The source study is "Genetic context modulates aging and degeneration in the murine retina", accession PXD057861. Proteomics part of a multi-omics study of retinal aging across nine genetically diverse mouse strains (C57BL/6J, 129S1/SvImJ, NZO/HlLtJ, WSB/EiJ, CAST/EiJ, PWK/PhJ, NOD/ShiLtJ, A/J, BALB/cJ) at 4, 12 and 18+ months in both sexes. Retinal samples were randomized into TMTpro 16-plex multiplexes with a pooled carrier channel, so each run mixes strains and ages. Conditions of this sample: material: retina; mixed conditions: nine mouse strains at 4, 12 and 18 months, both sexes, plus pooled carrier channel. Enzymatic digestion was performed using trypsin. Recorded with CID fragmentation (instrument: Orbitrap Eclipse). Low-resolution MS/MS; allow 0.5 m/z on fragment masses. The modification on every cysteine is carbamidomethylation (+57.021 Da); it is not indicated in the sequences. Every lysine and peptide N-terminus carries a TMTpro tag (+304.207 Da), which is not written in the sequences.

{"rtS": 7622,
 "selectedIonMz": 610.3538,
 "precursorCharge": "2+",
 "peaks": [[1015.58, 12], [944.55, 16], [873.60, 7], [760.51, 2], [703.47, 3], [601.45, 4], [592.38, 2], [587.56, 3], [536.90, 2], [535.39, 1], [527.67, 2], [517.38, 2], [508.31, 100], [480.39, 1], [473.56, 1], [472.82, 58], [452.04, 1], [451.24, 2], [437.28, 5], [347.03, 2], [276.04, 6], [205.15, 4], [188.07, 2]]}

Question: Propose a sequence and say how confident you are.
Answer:
* VADIGLAAW (99%)

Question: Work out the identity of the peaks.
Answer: 188.07 (y1-NH3); 205.15 (y1); 276.04 (y2); 347.03 (y3); 601.45 (precursor-H2O^2); 703.47 (b4); 760.51 (b5); 873.60 (b6); 944.55 (b7); 1015.58 (b8)

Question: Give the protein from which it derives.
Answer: Adenosylhomocysteinase (Ahcy, P50247), residues 9 to 17; it is shared, with other genes numbering 2.

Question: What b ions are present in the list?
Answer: b4, b5, b6, b7 and b8.